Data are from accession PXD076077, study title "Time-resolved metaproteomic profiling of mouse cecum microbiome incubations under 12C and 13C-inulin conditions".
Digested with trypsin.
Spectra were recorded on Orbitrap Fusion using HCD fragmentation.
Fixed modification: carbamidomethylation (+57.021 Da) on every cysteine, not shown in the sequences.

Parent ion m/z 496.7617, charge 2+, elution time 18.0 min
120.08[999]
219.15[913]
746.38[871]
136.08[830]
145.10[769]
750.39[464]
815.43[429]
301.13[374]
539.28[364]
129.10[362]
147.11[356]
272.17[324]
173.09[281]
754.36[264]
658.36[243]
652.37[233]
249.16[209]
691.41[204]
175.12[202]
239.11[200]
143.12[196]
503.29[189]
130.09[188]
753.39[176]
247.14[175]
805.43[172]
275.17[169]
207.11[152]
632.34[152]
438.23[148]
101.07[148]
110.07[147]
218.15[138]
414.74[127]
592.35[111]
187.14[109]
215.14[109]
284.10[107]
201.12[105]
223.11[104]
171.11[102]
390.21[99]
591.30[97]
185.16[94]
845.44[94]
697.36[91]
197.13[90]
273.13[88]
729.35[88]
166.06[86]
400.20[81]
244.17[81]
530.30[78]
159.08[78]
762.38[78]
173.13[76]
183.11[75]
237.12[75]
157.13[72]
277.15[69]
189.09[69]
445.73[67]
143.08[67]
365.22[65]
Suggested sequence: FVNELNTR
Chance of being right: 0.99
Elemental formula: C43H69N13O14; Share of listed intensity explained: 27%; Backbone bonds with an ion: 6 of 7; Precursor neutral mass: 991.509 Da
Fragment matches:
ion	m/z
immonium F	120.08
y1	175.12
a2	219.15
b2	247.14
y3	390.21
y4	503.29
y5	632.34
y6-NH3	729.35
y6	746.38
y7	845.44